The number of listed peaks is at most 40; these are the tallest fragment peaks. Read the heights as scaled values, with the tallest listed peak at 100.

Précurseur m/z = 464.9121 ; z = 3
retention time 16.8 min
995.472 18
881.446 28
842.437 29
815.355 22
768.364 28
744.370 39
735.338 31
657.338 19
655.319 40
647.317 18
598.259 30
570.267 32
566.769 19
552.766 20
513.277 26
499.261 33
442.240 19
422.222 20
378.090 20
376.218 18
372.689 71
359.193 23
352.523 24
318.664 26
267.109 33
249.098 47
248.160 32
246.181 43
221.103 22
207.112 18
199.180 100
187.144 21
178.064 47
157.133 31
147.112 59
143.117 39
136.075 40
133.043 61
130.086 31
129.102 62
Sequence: EHLGLPNRDDVK
Confidence: high
Other possibilities: none close
Modifications: none; Formula: C59H97N19O20; Explained intensity: 32%; Residues the ladder does not order: E1-H2, L3-L5, P6-D10
Annotated peaks:
| m/z | ion |
|---|---|
| 129.102 | y1-18 |
| 130.086 | y1-17 |
| 147.112 | y1 |
| 246.181 | y2 |
| 249.098 | b2-18 |
| 267.109 | b2 |
| 372.689 | b7-17^2 |
| 422.222 | y7^2 |
| 598.259 | int. PNRDD |
| 744.370 | b7-17 |
Apparently also in the isolation window: RGLDGHVMEHLK (3+, m/z 464.58): b4 442.240, b5 499.261, y5 657.338, b9 995.472

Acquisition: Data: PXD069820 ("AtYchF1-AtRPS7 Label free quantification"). The biological source of the sample is Arabidopsis thaliana. Sample conditions: material: whole seedlings; time: 11 days old. The digestion used trypsin. For these measurements the instrument was Orbitrap Fusion Lumos and fragmentation was done by HCD.